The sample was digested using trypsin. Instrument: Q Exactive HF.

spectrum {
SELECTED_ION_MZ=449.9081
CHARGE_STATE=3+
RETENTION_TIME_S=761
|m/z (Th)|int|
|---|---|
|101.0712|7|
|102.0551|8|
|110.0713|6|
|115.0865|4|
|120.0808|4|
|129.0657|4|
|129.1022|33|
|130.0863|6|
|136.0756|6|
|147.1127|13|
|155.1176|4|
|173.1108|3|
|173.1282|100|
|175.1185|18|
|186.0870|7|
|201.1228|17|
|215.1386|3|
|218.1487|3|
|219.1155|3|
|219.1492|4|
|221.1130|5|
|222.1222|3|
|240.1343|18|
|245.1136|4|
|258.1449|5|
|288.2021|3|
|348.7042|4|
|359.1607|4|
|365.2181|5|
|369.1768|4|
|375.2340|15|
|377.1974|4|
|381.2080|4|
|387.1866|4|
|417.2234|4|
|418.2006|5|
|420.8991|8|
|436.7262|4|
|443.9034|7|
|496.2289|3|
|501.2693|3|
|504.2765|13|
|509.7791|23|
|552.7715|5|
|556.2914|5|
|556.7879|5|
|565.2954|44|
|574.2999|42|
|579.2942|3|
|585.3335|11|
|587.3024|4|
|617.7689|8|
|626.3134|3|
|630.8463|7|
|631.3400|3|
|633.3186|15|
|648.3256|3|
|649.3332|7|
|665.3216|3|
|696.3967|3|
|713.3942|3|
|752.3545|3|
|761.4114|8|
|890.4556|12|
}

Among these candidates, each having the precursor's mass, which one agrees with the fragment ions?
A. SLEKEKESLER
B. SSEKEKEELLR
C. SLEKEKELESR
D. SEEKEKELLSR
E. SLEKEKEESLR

Selected: E, SLEKEKEESLR.

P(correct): 0.99
Assigned peaks: 173.1282 (a2); 565.2954 (y9-H2O^2); 574.2999 (y9^2); 509.7791 (y8^2); 240.1343 (int(EK-H2O)); 175.1185 (y1); 201.1228 (b2); 375.2340 (y3); 633.3186 (y5); 504.2765 (y4); 890.4556 (y7); 420.8991 (y10^3); 102.0551 (immonium E); 761.4114 (y6); 630.8463 (y10^2); 443.9034 (precursor-H2O^3); 258.1449 (int(EK)); 387.1866 (int(EKE)); 587.3024 (b5); 436.7262 (y7-H2O^2); 369.1768 (int(EKE-H2O)); 381.2080 (y6^2); 501.2693 (y8-NH3^2); 288.2021 (y2)